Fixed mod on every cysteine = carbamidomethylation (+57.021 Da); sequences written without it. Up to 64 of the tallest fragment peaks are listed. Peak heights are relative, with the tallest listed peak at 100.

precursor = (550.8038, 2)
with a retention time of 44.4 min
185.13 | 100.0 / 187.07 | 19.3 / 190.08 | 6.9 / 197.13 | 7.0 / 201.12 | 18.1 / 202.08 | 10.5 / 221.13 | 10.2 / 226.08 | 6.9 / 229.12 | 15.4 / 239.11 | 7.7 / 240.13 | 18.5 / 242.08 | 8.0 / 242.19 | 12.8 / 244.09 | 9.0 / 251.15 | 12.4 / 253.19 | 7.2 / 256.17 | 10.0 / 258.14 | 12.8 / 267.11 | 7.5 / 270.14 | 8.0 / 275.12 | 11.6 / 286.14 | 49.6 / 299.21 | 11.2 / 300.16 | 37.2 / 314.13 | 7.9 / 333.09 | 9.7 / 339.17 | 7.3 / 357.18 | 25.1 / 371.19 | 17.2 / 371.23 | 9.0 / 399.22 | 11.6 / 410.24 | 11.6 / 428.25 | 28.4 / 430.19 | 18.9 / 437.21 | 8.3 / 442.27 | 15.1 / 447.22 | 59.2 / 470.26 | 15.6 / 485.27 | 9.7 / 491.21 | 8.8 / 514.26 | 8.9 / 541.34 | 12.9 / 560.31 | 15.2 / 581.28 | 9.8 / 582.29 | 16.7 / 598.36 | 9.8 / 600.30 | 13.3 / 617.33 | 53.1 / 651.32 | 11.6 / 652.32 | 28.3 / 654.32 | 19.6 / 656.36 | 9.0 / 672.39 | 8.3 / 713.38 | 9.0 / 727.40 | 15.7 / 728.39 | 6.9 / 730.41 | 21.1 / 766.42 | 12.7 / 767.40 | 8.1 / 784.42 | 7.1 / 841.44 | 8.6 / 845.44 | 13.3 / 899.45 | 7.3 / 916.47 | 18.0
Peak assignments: y2 +GN = 190.08 | y4 +KE = 447.22 | y5 +L = 560.31 | y6 +G = 617.33 | y7 +L = 730.41 | y8 +D = 845.44 | y9 +A = 916.47 | b2 +AL = 185.13 | b3 +A = 256.17 | b4 +D = 371.19 | y4-NH3 = 430.19 | y6-NH3 = 600.30 | y7-NH3 = 713.38 | y9-NH3 = 899.45 | internal DLG = 286.14 | internal GLK = 299.21 | internal LAD = 300.16 | internal ADLG = 357.18 | internal LKE = 371.23 | internal DLGL = 399.22 | internal GLKE = 428.25
Peptide: ALADLGLKEGN
Reliability: 99%
Lower-ranked matches: none in contention
PTMs: none
Calculated mass: 1099.5873 Da
Mass error: +5.2 ppm
Share of listed intensity explained: 52%
Residues the ladder does not order: A1-L2, K8-E9, G10-N11

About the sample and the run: Proteolysis: trypsin. The instrument was Q Exactive, and the fragmentation method was HCD.